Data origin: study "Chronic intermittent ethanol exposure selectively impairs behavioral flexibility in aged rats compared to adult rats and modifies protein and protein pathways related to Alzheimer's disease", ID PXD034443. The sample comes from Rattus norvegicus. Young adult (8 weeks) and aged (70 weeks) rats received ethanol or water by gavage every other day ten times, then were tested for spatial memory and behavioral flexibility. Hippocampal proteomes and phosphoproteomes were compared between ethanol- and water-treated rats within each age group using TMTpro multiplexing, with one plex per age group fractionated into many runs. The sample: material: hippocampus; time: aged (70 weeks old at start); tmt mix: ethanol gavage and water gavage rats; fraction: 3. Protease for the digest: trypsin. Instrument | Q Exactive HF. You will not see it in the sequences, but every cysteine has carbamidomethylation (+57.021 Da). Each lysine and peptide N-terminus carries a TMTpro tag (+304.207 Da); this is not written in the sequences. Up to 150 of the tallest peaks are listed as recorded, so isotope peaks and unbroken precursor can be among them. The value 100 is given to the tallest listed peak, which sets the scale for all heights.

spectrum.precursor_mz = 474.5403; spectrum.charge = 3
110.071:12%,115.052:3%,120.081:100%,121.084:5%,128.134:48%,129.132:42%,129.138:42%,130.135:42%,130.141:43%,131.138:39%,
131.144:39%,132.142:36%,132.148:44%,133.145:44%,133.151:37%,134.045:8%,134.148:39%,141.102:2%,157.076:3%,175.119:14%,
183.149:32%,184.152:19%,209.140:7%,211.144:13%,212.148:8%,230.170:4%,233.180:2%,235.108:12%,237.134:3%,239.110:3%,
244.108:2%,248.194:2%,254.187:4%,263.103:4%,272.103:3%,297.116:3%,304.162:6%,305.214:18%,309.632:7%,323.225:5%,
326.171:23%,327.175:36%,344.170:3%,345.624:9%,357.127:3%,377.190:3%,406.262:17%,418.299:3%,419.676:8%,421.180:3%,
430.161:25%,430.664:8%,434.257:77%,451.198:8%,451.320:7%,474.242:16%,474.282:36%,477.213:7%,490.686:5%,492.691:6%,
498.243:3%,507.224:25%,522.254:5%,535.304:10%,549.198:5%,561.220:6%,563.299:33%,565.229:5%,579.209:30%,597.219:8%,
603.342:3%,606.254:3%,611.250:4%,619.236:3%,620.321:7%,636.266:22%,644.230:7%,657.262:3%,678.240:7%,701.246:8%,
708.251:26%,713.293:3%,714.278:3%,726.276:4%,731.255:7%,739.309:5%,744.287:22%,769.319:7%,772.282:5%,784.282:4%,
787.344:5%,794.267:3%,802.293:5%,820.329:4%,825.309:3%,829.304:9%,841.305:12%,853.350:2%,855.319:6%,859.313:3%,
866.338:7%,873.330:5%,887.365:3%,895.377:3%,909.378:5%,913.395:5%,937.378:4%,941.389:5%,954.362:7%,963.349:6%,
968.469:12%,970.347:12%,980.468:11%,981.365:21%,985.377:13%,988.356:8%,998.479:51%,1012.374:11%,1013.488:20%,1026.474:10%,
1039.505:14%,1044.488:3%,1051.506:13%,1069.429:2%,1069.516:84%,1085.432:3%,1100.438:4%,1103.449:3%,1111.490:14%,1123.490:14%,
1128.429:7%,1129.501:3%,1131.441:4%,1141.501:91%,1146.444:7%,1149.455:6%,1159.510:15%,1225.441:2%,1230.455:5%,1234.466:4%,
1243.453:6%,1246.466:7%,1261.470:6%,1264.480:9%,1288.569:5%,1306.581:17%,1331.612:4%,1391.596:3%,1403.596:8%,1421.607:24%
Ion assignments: no ion series assigned
Best candidate: unidentified
Measured neutral mass: 1420.599 Da